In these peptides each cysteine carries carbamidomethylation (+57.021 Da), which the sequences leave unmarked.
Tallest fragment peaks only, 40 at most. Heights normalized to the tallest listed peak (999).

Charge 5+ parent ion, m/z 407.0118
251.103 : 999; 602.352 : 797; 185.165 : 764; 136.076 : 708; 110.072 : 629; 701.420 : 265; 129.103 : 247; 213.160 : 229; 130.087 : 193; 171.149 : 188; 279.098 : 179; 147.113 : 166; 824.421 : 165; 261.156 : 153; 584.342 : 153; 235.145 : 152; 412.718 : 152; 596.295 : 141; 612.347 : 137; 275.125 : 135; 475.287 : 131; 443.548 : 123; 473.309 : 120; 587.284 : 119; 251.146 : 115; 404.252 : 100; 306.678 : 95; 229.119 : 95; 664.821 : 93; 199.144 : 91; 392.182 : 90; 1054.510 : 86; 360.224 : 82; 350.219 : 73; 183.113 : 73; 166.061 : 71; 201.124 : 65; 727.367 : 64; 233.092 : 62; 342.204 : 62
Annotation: 147.113 y1 | 404.252 y4 | 475.287 y5 | 612.347 y6 | 306.678 y6²⁺ | 727.367 y7 | 824.421 y8 | 412.718 y8²⁺ | 1054.510 y10 | 596.295 y11²⁺ | 664.821 y12²⁺ | 443.548 y12³⁺ | 229.119 b2 | 392.182 b3 | 129.103 y1-H2O | 130.087 y1-NH3 | 587.284 y11-H2O²⁺ | 201.124 a2 | 171.149 internal VV-CO | 199.144 internal VV | 251.103 internal DY-CO | 275.125 internal HH | 279.098 internal DY | 350.219 internal VIH | 110.072 Imm-H | 136.076 Imm-Y
Peptide matches:
#1 IDYVVIHHTEPDHAGSLK (secure, 99%)
PTMs: none
Elemental formula: C91H139N25O28
Monoisotopic mass: 2030.0221 Da
Precursor error: +0.2 ppm
Matched intensity: 63%
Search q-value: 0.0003
Organism: Clostridioides difficile
Order taken from the database: I1-D2, V4-I6, T9-E10, G15-L17
Further peaks fit a co-eluting peptide: LVELVNK, 2+, precursor 407.76. Ions: 213.160 b2 | 261.156 y2 | 342.204 b3 | 360.224 y3 | 473.309 y4 | 602.352 y5 | 701.420 y6

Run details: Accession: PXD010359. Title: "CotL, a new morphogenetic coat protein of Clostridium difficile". Material from Clostridioides difficile 630 was analysed. The study characterises CotL, a spore coat protein of Clostridioides difficile needed for assembly of the spore coat and exosporium. Shotgun proteomics of purified spores was used to identify spore proteins. Only one run, from strain 630 spores, is deposited here. Recorded for this sample: strain: 630; material: spores; extract: total spore proteins, urea 8 M. Enzyme: trypsin. Instrument: Q Exactive HF; fragmentation: HCD.